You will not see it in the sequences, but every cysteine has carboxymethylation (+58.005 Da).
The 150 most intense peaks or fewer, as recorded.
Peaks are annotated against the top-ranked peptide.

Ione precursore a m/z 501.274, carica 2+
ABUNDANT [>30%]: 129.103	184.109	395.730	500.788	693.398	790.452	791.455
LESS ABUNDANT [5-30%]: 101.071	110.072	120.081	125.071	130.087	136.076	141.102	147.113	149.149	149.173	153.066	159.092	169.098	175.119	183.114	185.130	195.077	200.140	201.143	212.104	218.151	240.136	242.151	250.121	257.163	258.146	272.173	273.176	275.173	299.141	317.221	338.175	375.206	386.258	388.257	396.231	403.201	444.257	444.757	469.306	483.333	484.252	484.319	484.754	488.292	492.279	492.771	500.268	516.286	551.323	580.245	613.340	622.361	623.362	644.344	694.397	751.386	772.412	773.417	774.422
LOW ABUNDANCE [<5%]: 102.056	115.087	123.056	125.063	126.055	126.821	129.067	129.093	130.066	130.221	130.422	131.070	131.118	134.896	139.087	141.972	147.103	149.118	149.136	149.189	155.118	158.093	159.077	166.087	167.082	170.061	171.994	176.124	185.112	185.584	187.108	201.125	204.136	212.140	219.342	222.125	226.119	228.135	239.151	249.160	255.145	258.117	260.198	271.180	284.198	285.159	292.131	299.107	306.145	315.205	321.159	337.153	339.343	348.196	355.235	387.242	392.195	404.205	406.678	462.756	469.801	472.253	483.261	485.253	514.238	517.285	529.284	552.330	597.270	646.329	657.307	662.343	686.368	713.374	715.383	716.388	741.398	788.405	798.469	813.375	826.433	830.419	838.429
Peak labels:
  790.452 y7
  791.455 y7 iso1
  184.109 a2
  395.730 y7²⁺
  129.103 y1-H2O
  693.398 y6
  444.257 y8²⁺
  403.201 PAAY internal
  240.136 PAA internal
  147.113 y1
  622.361 y5
  136.076 imm. Y
  444.757 y8²⁺ iso1
  551.323 y4
  396.231 y7²⁺ iso1
  516.286 PAAYI internal
  212.104 b2
  258.146 y2-NH3
  130.087 y1-NH3
  275.173 y2
  388.257 y3
  694.397 y6 iso1
  242.151 IQ internal
  169.098 PA internal
  644.344 PAAYIQ internal
  195.077 b2-NH3
  257.163 y2-H2O
  141.102 PA-CO internal
  101.071 imm. Q
  613.340 PPAAYI internal
  623.362 y5 iso1
  404.205 PAAY internal iso1
  552.330 y4 iso1
  306.145 AAY internal
  185.112 a2 iso1
  348.196 AYI internal
  597.270 b6-NH3
  292.131 b3-NH3
  517.285 PAAYI internal iso1
Possible identities:
1. NPPAAYIQK (99%)
Modifications: none
Molecular formula: C46H72N12O13
Theoretical neutral mass: 1000.5342 Da
Backbone bonds with an ion: 8 of 8
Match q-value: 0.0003
Source protein: Formin-like protein 1 (Fmnl1, Q9JL26)
Location: 78-86
Observed mass: 1000.533 Da

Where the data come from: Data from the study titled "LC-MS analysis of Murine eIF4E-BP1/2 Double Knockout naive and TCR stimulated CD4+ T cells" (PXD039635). Organism(s): Mus musculus. Recorded for this sample: material: CD4+ T cells. Enzyme used for proteolysis: trypsin. Mass spectrometer: Orbitrap Fusion.